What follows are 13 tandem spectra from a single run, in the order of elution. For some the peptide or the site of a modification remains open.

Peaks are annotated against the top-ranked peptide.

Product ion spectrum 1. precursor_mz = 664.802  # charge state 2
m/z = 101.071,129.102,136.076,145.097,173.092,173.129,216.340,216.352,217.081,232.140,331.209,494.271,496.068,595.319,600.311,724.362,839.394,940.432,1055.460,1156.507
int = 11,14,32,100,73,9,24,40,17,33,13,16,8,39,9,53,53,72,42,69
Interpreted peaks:
- 232.14: y2 +GR
- 331.21: y3 +V
- 494.27: y4 +Y
- 595.32: y5 +T
- 724.36: y6 +E
- 839.39: y7 +D
- 940.43: y8 +T
- 1055.46: y9 +D
- 1156.51: y10 +T
- 173.09: b2 +TA
- 145.10: a2
- 217.08: TD internal
- 136.08: immonium Y
Leading candidate: TATDTDETYVGR
Assignment confidence: near certain, 99%
Bonds covered: 9 of 11

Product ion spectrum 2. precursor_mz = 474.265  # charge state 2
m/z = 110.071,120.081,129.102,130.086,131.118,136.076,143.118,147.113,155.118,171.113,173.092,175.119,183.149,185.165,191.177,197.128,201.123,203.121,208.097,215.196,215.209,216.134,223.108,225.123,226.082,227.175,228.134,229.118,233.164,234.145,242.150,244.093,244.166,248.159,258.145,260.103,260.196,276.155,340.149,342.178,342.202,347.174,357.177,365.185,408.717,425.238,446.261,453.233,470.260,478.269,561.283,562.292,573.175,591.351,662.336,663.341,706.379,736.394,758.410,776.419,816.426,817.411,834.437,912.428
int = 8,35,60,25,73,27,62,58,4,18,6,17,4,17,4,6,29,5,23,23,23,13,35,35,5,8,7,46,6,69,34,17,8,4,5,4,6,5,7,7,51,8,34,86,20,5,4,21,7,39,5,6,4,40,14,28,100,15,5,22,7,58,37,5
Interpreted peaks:
- 147.11: y1 +K
- 260.20: y2 +L
- 478.27: y3 +W[Dioxidation]
- 591.35: y4 +I
- 706.38: y5 +D
- 834.44: y7 +GA
- 171.11: b2 +LG
- 242.15: b3 +A
- 357.18: b4 +D
- 470.26: b5 +I
- 129.10: y1-H2O
- 130.09: y1-NH3
- 816.43: y7-H2O
- 817.41: y7-NH3
- 408.72: y7-H2O++
- 143.12: a2
- 244.09: GAD internal
Leading candidate: LGADIW[Dioxidation]LK
Assignment confidence: very likely, 90%
Bonds covered: 7 of 7

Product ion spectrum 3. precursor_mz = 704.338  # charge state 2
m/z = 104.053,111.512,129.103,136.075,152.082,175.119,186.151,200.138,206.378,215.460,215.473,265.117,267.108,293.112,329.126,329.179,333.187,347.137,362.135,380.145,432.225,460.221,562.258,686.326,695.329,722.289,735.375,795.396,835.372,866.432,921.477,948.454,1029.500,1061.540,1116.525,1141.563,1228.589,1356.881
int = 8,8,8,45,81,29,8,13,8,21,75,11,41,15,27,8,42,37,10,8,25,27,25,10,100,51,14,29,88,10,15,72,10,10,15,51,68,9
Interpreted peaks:
- 175.12: y1 +R
- 333.19: y3 +GT
- 562.26: y6 +GGS[Formyl]
- 722.29: y7 +C[Carbamidomethyl]
- 835.37: y8 +L
- 948.45: y9 +I
- 1061.54: y10 +I
- 347.14: b3 +MTN
- 460.22: b4 +I
- 329.13: b3-H2O
- 432.23: a4
- 695.33: prec-H2O++
- 329.18: TNI internal
- 104.05: immonium M
Leading candidate: MTNIILC[Carbamidomethyl]GGS[Formyl]GTR
Assignment confidence: likely, 65%
Alternatives: MTNIILC[Carbamidomethyl]GGSGT[Formyl]R, long shot, 20%
Same sequence; the site is what is uncertain.

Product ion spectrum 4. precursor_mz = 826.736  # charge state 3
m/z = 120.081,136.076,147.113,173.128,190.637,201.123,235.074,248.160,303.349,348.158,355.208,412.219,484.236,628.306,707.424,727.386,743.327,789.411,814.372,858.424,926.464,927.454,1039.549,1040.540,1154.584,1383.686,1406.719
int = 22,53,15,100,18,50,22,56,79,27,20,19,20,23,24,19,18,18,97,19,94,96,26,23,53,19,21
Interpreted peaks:
- 147.11: y1 +K
- 355.21: y3 +HA
- 628.31: y6 +SAS[Formyl]
- 743.33: y7 +D
- 814.37: y8 +A
- 927.45: y9 +L
- 1040.54: y10 +I
- 1154.58: y11 +N
- 1383.69: y13 +TQ
- 858.42: y17++
- 201.12: b2 +TV
- 348.16: b3 +M[Oxidation]
- 173.13: a2
- 235.07: M[Oxidation]S internal
- 120.08: immonium F
Leading candidate: TVM[Oxidation]SLNTGFGATQNILADSAS[Formyl]HAK
Assignment confidence: toss-up, 45%
Alternatives: TVM[Oxidation]SLNTGFGATQNILADS[Formyl]ASHAK, toss-up, 45%
Same sequence; the site is what is uncertain.

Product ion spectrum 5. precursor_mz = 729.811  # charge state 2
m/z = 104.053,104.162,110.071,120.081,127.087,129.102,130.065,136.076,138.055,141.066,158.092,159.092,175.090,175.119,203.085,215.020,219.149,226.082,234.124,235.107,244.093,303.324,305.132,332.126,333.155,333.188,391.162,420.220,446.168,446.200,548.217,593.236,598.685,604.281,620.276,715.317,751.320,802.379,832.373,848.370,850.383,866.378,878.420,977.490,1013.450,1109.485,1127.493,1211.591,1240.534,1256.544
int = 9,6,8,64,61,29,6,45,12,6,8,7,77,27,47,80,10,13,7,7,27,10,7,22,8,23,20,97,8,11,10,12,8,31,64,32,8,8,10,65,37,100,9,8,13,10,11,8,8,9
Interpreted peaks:
- 175.12: y1 +R
- 333.19: y3 +GT
- 420.22: y4 +S
- 866.38: y7 +PM[Oxidation]W[Oxidation]
- 1013.45: y8 +F
- 1127.49: y9 +N
- 1256.54: y10 +E
- 203.09: b2 +AM
- 332.13: b3 +E
- 446.17: b4 +N
- 593.24: b5 +F
- 158.09: y1-NH3
- 604.28: y5-H2O
- 751.32: y6-H2O
- 802.38: y7-CH4SO
- 848.37: y7-H2O
- 1109.49: y9-H2O
- 175.09: a2
- 226.08: EN-H2O internal
- 244.09: EN internal
- 391.16: ENF internal
- 104.05: immonium M
- 120.08: immonium F
- 159.09: immonium W
Leading candidate: AMENFPM[Oxidation]W[Oxidation]SGTR
Assignment confidence: toss-up, 50%
Alternatives: AMENFP[Oxidation]M[Oxidation]WSGTR, long shot, 20%
Same sequence; the site is what is uncertain.

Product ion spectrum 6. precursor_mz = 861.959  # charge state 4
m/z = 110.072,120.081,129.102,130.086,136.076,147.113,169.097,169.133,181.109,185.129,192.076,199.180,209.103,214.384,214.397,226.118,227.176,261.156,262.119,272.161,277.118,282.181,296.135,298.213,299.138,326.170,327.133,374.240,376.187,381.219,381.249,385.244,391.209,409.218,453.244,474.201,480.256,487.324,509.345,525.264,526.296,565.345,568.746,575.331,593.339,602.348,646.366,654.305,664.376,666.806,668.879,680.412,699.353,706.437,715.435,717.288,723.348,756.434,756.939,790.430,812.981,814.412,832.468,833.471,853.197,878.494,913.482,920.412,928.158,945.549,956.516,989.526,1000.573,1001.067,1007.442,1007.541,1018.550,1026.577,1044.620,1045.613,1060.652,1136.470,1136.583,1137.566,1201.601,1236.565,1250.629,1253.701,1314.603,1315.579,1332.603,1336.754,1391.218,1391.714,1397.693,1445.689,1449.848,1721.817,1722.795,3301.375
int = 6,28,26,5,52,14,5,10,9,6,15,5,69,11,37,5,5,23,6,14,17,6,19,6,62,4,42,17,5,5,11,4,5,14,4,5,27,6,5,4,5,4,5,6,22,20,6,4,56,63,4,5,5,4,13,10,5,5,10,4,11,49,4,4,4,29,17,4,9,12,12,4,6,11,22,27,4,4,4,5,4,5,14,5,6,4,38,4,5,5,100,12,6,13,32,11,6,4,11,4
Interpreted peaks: none made
Leading candidate: no peptide assigned

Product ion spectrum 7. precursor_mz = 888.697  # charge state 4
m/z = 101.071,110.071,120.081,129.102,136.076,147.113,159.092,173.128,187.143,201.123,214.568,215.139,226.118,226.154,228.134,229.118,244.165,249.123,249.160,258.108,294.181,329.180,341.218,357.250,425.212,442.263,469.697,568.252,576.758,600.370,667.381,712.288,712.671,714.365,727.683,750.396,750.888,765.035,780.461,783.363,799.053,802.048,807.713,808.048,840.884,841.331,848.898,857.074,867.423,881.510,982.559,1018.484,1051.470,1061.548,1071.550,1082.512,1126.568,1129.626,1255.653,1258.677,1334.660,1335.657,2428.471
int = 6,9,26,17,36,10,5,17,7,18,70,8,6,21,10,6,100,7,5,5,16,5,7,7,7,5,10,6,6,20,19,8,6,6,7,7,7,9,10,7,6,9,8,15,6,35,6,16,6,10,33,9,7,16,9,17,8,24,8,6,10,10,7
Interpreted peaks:
- 147.11: y1 +K
- 244.17: y2 +P
- 357.25: y3 +I
- 667.38: y5 +FY
- 780.46: y6 +L
- 881.51: y7 +T
- 982.56: y8 +T
- 1129.63: y9 +F
- 1258.68: y10 +E
- 750.89: y13++ +GAN
- 215.14: b2 +TI
- 807.71: b22+++
- 129.10: y1-H2O
- 226.15: y2-H2O
- 187.14: a2
- 258.11: EGA internal
- 110.07: immonium H
- 120.08: immonium F
- 136.08: immonium Y
- 808.05: b22+++ M+1
Leading candidate: TISHGDDEPLTYLHNKVEGANEFTTLFYIPK isolated at M+2
Assignment confidence: very likely, 90%
Bonds covered: 11 of 30

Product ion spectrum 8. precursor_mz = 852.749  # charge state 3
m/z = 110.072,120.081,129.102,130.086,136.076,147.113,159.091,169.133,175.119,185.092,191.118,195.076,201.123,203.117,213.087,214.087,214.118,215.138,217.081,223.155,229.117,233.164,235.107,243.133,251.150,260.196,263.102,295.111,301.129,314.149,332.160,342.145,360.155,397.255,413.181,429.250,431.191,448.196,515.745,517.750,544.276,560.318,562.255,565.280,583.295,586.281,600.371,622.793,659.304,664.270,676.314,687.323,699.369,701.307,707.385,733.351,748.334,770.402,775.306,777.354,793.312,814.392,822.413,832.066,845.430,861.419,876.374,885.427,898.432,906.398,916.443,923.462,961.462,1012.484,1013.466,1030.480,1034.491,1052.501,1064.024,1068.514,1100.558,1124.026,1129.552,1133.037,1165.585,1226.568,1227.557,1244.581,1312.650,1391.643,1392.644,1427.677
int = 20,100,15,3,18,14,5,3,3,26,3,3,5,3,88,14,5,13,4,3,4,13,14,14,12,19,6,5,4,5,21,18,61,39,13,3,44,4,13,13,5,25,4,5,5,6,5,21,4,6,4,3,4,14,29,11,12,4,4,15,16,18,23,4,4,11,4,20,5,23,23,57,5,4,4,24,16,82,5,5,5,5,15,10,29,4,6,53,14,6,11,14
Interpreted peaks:
- 147.11: y1 +K
- 260.20: y2 +I
- 397.26: y3 +H
- 560.32: y4 +Y
- 707.39: y5 +F
- 822.41: y6 +D
- 923.46: y7 +T
- 1052.50: y8 +E
- 1165.59: y9 +I
- 583.30: y9++
- 1312.65: y10 +F
- 1427.68: y11 +D
- 885.43: y14++ +ENV
- 213.09: b2 +[Delta:H(2)C(2)]-EG
- 360.16: b3 +F
- 431.19: b4 +A
- 544.28: b5 +L
- 659.30: b6 +D
- 916.44: b8 +KE
- 1030.48: b9 +N
- 515.75: b9++
- 1129.55: b10 +V
- 565.28: b10++
- 1244.58: b11 +D
- 622.79: b11++
- 1391.64: b12 +F
- 129.10: y1-H2O
- 130.09: y1-NH3
- 1034.49: y8-H2O
- 517.75: y8-H2O++
- 195.08: b2-H2O
- 342.15: b3-H2O
- 413.18: b4-H2O
- 898.43: b8-H2O
- 1013.47: b9-NH3
- 1226.57: b11-H2O
- 1227.56: b11-NH3
- 687.32: b12-H2O++
- 185.09: a2
- 332.16: a3
- 201.12: LD-CO internal
- 214.12: NV internal
- 215.14: IE-CO internal
- 217.08: TD internal
- 223.16: HI-CO internal
- 229.12: LD internal
- 235.11: DF-CO internal
- 243.13: IE internal
- 251.15: HI internal
- 263.10: DF internal
- 301.13: YH internal
- 448.20: FYH internal
- 110.07: immonium H
- 120.08: immonium F
- 136.08: immonium Y
Leading candidate: [Delta:H(2)C(2)]-EGFALDKENVDFIETDFYHIK
Assignment confidence: very likely, 85%
Bonds covered: 19 of 20

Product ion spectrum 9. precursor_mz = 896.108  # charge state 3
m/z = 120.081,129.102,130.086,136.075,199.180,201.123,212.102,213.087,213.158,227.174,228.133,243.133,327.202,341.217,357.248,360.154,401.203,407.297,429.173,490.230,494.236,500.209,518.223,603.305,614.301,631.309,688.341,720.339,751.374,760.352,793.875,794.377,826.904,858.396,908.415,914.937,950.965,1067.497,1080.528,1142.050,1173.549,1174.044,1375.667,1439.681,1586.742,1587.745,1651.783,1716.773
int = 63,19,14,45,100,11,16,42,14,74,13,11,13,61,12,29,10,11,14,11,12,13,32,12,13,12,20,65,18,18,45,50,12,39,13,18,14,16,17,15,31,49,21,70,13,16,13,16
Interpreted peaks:
- 1080.53: y9
- 614.30: y10++ +F
- 1439.68: y12 +PD
- 720.34: y12++
- 1586.74: y13 +F
- 793.88: y13++
- 858.40: y14++ +E
- 914.94: y15++ +I
- 1067.50: y18++ +FSA
- 1173.55: y20++ +PD
- 227.17: b2 +LL
- 341.22: b3 +N
- 199.18: a2
- 212.10: NP internal
- 213.09: PD internal
- 228.13: LN internal
- 243.13: IE internal
- 360.15: PDF internal
- 401.20: SAIE internal
- 518.22: PDFSA internal
- 631.31: PDFSAI internal
- 120.08: immonium F
- 794.38: y13++ M+1
- 1174.04: y20++ M+1
- 1587.75: y13 M+1
Leading candidate: LLNPDFSAIEFPDFSE[Methyl]E[Methyl]KTMATR
Assignment confidence: long shot, 15%
Alternatives: LLNPDFSAIEFPDFSE[Methyl]EK[Methyl]TMATR, long shot, 10%; LLNPDFSAIEFPDFSEE[Methyl]K[Methyl]TMATR, long shot, 10%
Same sequence; the site is what is uncertain.

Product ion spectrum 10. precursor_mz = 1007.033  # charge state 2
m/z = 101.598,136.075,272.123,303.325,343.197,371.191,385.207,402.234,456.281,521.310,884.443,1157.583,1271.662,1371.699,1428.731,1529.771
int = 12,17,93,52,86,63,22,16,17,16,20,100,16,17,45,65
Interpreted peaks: none made
Leading candidate: unassigned

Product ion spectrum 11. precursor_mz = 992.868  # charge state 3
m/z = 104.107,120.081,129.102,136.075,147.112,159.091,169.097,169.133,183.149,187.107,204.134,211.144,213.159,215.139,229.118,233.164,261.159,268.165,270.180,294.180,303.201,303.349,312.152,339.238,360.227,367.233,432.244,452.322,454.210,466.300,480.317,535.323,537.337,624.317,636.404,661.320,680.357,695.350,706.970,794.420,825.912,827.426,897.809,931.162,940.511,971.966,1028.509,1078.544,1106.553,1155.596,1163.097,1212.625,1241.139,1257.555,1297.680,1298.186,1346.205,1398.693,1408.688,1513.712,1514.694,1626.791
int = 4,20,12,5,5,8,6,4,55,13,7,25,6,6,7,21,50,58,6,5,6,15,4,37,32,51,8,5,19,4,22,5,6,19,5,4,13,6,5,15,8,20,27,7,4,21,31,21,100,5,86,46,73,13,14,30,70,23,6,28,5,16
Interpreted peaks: none made
Leading candidate: not identified

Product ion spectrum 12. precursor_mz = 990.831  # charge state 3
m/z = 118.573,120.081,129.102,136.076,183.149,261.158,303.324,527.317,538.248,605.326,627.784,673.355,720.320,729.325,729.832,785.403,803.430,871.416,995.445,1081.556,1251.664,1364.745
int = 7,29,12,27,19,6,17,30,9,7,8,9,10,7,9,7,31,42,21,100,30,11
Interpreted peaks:
- 538.25: y4
- 871.42: y7 +SFV
- 1081.56: y9 +PI
- 1251.66: y11 +GI
- 1364.75: y12 +L
- 729.83: b15++
- 129.10: y1-H2O
- 261.16: FL internal
- 673.36: PISFVE internal
- 120.08: immonium F
- 136.08: immonium Y
Leading candidate: KVENTGAHDTYGAGGFLGIPISFVEFDK isolated at M+1
Assignment confidence: toss-up, 60%

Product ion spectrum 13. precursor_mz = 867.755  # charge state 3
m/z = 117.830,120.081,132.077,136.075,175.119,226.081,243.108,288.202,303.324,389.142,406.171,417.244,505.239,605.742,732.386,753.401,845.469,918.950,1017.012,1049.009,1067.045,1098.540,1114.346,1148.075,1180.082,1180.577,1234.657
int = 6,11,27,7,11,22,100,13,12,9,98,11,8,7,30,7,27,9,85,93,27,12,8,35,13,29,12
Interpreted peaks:
- 175.12: y1 +R
- 288.20: y2 +I
- 417.24: y3 +E
- 732.39: y6 +SLD
- 845.47: y7 +L
- 1234.66: y10 +LFE
- 1098.54: y19++
- 120.08: immonium F
- 136.08: immonium Y
Leading candidate: NKYVPVGPMDIDLFELSLDEIR and a calcium ion in place of two protons (+37.947 Da), position not fixed by the fragments
Assignment confidence: toss-up, 40%

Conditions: Sample conditions: organism: microbial mat metagenome (Epsilon- and Gammaproteobacteria); material: filamentous microbial biofilm; setting: shallow-water marine gas vent, about 3 m depth; extract: total protein, Laemmli buffer and urea, in-gel trypsin digest; method: label-free nanoLC-MS/MS, C18, Q Exactive HF, data-dependent acquisition. Enzymatic digestion was performed using trypsin.